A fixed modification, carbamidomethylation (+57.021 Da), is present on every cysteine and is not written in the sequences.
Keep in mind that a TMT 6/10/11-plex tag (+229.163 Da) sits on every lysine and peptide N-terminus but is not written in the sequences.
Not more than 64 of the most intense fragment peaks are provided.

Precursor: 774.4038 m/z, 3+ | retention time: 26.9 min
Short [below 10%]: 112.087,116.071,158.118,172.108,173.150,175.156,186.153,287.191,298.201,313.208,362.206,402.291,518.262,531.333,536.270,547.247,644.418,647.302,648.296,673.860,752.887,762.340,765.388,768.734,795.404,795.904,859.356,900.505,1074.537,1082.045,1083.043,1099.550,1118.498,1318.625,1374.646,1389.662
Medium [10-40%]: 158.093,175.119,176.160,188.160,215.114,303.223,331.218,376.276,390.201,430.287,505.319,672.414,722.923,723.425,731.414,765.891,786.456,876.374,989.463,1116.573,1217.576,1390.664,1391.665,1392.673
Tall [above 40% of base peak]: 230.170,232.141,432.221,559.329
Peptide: CQEGGDIKEN[Deamidated]PEEK (uncertain); alternatively CQEGGDIKENPEEK isolated at M+1 (uncertain)
Protein match: Junctophilin-1 (Jph1, Q9ET80)
Location: 428-441
Protein's organism: Mus musculus
Precursor neutral mass: 2320.190 Da
Annotated peaks, assuming the first:
230.170 → cleaved tag
362.206 → a1
376.276 → y1
390.201 → b1
505.319 → y2
518.262 → b2
647.302 → b3
673.860 → b8²⁺
723.425 → y8²⁺
731.414 → y4
768.734 → parent-NH3³⁺
795.904 → b10²⁺
859.356 → b6-NH3
876.374 → b6
989.463 → b7

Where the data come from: The sample was obtained from Mus musculus. The sample: strain: C57BL/6 background; material: tibialis anterior muscle; health: mixed: healthy and Duchenne muscular dystrophy models; multiplexed genotypes: wild type, mdx, mdx52 (3 mice each); fraction: IEF fraction 23. Cleaved with trypsin. Instrument: Q Exactive, HCD.